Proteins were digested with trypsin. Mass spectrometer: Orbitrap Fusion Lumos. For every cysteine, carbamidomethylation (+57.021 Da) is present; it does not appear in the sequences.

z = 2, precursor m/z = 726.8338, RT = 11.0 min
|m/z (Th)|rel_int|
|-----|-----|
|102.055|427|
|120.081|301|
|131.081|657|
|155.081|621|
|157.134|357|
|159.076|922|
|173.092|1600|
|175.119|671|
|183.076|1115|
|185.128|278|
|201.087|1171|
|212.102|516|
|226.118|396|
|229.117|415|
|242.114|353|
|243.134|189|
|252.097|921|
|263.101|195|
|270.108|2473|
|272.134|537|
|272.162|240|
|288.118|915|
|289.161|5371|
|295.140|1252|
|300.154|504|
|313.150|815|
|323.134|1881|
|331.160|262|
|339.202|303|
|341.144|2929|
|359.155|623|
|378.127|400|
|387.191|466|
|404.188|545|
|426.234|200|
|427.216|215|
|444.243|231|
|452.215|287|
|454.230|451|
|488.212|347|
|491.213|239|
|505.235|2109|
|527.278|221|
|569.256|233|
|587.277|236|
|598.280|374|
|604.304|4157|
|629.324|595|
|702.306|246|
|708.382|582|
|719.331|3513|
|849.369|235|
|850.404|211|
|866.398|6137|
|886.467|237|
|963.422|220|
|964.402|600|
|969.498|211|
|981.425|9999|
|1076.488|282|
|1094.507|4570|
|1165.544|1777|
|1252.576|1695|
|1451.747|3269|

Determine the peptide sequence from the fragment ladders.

Precursor m/z 726.8338, charge 2+, neutral mass 1451.653 Da.

y series, C-terminal end first, starting from the mass of water plus a proton (19.018):
y1 175.119: +156.101 = R
y2 289.161: +114.042 = N
y3 404.188: +115.027 = D
y4 505.235: +101.047 = T
y5 604.304: +99.069 = V
y6 719.331: +115.027 = D
y7 866.398: +147.067 = F
y8 981.425: +115.027 = D
y9 1094.507: +113.082 = L/I
y10 1165.544: +71.037 = A
y11 1252.576: +87.032 = S
Delta (MH+ - last y): 200.08 = perhaps A + E (order unknown)

Reading the b ions from the N-terminus, with a proton (1.007) as the start:
b2 201.087: +200.080 = perhaps A + E (order unknown)
b3 288.118: +87.031 = S
b4 359.155: +71.037 = A

From these steps alone: <200.080>SALDFDVTDNR. I and L are not distinguished.

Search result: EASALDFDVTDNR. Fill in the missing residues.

EA weighs 200.080, for the gap of 200.080.
The whole peptide comes to 1451.653 Da, against 1451.653 measured.

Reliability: 0.99
Identified fragments: 102.055 = a1, 120.081 = immonium F, 131.081 = int AS-CO, 157.134 = int AL-CO, 159.076 = int AS, 173.092 = a2, 175.119 = y1, 183.076 = b2-H2O, 185.128 = int AL, 201.087 = b2, 229.117 = int LD, 263.101 = int DF, 270.108 = b3-H2O, 272.134 = y2-NH3, 272.162 = int SAL, 288.118 = b3, 289.161 = y2, 300.154 = int ALD, 331.160 = a4, 341.144 = b4-H2O, 359.155 = b4, 378.127 = int DFD, 404.188 = y3, 454.230 = b5-H2O, 488.212 = y4-NH3, 491.213 = y8++, 505.235 = y4, 569.256 = b6-H2O, 604.304 = y5, 702.306 = y6-NH3, 719.331 = y6, 866.398 = y7, 963.422 = y8-H2O, 964.402 = y8-NH3, 981.425 = y8, 1076.488 = y9-H2O, 1094.507 = y9, 1165.544 = y10, 1252.576 = y11